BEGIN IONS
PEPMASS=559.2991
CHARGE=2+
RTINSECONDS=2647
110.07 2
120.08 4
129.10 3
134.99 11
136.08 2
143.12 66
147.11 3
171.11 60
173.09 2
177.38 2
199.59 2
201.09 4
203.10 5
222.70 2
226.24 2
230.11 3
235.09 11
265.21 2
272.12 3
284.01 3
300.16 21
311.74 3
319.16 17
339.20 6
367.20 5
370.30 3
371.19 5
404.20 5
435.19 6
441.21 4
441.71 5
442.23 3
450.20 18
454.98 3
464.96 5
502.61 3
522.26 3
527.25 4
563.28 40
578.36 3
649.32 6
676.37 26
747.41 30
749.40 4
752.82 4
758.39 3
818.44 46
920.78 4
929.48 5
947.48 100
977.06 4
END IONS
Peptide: AVQ(+0.98)AAILMGDK, confident
PTMs: deamidation on Q3
Formula: C48H84N12O16S
Calculated monoisotopic mass: 1116.5849 Da
Explained intensity: 78%
Precursor neutral mass: 1116.584 Da
Residues whose order the peaks leave open: A1-V2, G9-D10
Fragment matches: 147.11 y1 | 319.16 y3 | 450.20 y4 | 563.28 y5 | 676.37 y6 | 747.41 y7 | 818.44 y8 | 947.48 y9 | 171.11 b2 | 300.16 b3 | 371.19 b4 | 442.23 b5 | 129.10 y1-18 | 929.48 y9-18 | 143.12 a2 | 173.09 int(Q(+0.98)A-28) | 201.09 int(Q(+0.98)A) | 272.12 int(Q(+0.98)AA)

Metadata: The sample analysed here came from Homo sapiens. Note that fragmentation was by HCD.